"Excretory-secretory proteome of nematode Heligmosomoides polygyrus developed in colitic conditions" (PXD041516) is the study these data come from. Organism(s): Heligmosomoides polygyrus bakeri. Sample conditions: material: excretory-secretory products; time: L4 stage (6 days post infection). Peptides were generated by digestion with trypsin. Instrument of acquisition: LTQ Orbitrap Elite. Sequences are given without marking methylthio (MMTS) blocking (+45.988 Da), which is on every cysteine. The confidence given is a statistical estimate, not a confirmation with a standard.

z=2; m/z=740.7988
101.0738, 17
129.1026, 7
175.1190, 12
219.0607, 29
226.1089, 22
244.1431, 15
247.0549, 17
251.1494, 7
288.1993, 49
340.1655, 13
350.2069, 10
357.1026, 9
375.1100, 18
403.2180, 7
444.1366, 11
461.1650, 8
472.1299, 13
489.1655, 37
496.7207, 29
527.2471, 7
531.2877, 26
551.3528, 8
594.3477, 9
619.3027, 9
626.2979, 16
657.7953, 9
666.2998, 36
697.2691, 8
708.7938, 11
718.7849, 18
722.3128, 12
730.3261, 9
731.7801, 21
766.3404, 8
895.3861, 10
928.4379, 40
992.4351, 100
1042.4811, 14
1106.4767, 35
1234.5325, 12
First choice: CPQNPQ[Deamidated]M[Oxidation]TDDLR - 50%; alternatively CPQNPQ[Deamidated]M[Oxidation]TDDIR - 50%
Mass alone cannot separate the I and L versions.
Neutral mass: 1479.583 Da
Peak annotations (first sequence): 992.4351 (y8+), 288.1993 (y2+), 928.4379 (y8-CH4SO+), 489.1655 (b4+), 666.2998 (y11++), 1106.4767 (y9+), 219.0607 (a2+), 496.7207 (y8++), 731.7801 (precursor-H2O++), 375.1100 (b3+), 247.0549 (b2+), 1042.4811 (y9-CH4SO+), 472.1299 (b4-NH3+), 1234.5325 (y10+), 175.1190 (y1+), 708.7938 (precursor-CH4SO++), 895.3861 (y7+), 619.3027 (y5+), 357.1026 (b3-H2O+), 461.1650 (a4+), 766.3404 (y6+)